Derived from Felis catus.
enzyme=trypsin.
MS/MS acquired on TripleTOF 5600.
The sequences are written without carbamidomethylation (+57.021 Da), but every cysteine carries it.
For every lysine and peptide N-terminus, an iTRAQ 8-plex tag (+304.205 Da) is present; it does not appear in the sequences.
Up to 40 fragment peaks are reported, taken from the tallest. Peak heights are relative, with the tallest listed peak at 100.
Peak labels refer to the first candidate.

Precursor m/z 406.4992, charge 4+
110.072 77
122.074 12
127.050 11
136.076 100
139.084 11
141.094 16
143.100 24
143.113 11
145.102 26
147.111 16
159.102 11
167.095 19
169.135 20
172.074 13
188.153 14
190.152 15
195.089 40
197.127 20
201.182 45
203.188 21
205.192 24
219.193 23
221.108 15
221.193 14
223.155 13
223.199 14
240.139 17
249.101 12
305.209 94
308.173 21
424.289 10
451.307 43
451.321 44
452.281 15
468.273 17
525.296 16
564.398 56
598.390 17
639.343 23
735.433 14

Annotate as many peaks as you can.
imm(Y) 136.076, imm(H) 110.072, y2 564.398, y1 451.321, b3 639.343, int. LGH 308.173, b1 468.273, b2 525.296

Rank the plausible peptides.
1. YGNLLGHLK	high, 99%